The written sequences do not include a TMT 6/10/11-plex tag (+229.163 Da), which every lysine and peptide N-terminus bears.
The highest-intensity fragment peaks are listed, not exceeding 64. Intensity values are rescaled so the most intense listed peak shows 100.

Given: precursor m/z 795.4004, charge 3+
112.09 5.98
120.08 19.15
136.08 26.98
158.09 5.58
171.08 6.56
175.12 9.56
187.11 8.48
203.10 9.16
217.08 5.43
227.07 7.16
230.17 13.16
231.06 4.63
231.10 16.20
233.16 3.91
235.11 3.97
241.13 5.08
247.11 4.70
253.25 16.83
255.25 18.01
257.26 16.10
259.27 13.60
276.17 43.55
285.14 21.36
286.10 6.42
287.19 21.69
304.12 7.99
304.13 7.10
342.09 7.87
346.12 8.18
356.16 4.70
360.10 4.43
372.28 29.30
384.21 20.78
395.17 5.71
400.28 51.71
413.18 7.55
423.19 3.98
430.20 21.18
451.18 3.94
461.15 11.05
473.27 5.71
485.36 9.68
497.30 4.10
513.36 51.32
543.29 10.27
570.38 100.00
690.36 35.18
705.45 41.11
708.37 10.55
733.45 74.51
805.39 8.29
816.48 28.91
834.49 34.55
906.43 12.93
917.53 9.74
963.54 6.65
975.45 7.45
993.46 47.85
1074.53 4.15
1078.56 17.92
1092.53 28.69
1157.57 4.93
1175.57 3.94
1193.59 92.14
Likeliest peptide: GILGYTEDDVVPTDFVGDSR
Certainty: 0.99
Mods: only the fixed ones | Backbone bonds with an ion: 12 of 19 | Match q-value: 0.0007 | Protein match: glyceraldehyde-3-phosphate dehydrogenase (phosphorylating) (KIW84_051744, A0A9D4WPY4) | Measured neutral mass: 2383.179 Da | Order not shown by the fragments: P12-S19
Interpreted peaks: 112.09 [imm. R-17], 120.08 [imm. F], 136.08 [imm. Y], 158.09 [y1-17], 175.12 [y1], 203.10 [internal TE-28], 217.08 [internal TD], 230.17 [intact tag], 231.06 [internal DD], 231.10 [internal TE], 287.19 [b1], 342.09 [internal EDD-18], 346.12 [internal TED], 360.10 [internal EDD], 372.28 [a2], 400.28 [b2], 451.18 [internal GYTE], 461.15 [internal TEDD], 485.36 [a3], 513.36 [b3], 570.38 [b4], 705.45 [a5], 733.45 [b5], 816.48 [b6-18], 834.49 [b6], 963.54 [b7], 975.45 [y9-18], 993.46 [y9], 1074.53 [y10-18], 1078.56 [b8], 1092.53 [y10], 1175.57 [b9-18], 1193.59 [b9]

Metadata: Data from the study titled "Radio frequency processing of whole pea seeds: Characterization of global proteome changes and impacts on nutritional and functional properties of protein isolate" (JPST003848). Organism(s): Lathyrus oleraceus subsp. oleraceus. Proteins were proteolysed with trypsin. MS instrument: Q Exactive.